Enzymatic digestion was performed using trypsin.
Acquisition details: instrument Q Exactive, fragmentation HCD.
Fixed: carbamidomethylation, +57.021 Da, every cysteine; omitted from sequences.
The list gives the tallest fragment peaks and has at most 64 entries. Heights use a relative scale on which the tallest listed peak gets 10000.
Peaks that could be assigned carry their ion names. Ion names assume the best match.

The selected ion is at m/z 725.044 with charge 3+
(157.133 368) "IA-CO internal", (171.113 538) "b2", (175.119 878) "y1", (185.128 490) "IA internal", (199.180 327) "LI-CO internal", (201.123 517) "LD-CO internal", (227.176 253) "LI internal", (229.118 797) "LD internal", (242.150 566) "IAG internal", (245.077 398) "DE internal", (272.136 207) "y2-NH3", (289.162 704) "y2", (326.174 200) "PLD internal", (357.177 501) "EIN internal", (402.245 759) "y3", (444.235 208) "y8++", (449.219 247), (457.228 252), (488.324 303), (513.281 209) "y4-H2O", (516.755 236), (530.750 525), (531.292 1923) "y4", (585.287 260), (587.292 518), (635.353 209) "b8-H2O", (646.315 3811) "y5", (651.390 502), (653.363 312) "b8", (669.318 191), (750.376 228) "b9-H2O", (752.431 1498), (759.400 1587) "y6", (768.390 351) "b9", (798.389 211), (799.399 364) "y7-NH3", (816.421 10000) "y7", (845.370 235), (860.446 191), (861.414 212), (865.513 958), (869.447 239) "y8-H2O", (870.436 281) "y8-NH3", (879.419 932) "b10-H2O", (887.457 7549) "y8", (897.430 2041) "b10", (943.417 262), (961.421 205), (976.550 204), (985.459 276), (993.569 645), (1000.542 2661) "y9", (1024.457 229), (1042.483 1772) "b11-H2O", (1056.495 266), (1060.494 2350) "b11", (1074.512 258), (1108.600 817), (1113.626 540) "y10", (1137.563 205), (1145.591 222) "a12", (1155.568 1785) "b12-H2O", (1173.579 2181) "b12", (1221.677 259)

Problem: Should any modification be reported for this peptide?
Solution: None.

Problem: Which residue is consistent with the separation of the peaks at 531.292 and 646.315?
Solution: It works out to 115.023, which fits aspartate (D) (residue mass 115.027).

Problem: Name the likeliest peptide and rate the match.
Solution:
  VAGGTGPLDEYLIAGLDEINR | almost certain, 99%

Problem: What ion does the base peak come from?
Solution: m/z 816.421, ion y7, the last 7 residues (GLDEINR), charge 1+.

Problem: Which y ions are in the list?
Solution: y1, y2, y3, y4, y5, y6, y7, y8, y9 and y10.